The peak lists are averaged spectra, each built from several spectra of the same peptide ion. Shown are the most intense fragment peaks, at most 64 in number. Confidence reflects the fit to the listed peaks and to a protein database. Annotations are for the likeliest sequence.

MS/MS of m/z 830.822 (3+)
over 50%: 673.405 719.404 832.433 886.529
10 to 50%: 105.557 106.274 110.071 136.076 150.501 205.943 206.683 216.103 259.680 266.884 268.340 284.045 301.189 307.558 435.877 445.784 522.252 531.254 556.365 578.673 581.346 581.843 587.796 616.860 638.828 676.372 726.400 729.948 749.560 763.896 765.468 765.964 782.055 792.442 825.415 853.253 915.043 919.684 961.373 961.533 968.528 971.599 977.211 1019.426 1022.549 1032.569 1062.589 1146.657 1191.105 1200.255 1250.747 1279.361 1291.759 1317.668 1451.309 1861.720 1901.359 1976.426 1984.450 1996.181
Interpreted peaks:
* 719.404 = y5
* 961.533 = y7
* 1032.569 = y8
* 581.346 = b6++
* 616.860 = b7++
* 673.405 = b8++
* 729.948 = b9++
* 765.468 = b10++
* 886.529 = b12++
* 915.043 = b13++
* 581.843 = b6++ isotope
* 765.964 = b10++ isotope
Proposed peptides: {"[iTRAQ4plex]-K[iTRAQ4plex]K[iTRAQ4plex]EDLDAILAELGIEEK[iTRAQ4plex]": "99%"}
Modifications: an iTRAQ 4-plex tag on the N-terminus, an iTRAQ 4-plex tag on K1, an iTRAQ 4-plex tag on K2 and an iTRAQ 4-plex tag on K17; Elemental formula: C100[13C]12H192N24[15N]4O34; Calculated mass: 2489.4440 Da; Share of listed intensity explained: 38%; Bond coverage: 7 of 16; Order not fixed by the main ion series: K1-D6, E11-L12, I14-K17

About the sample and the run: The origin of the sample is Plasmodium falciparum. The fragmentation method was HCD.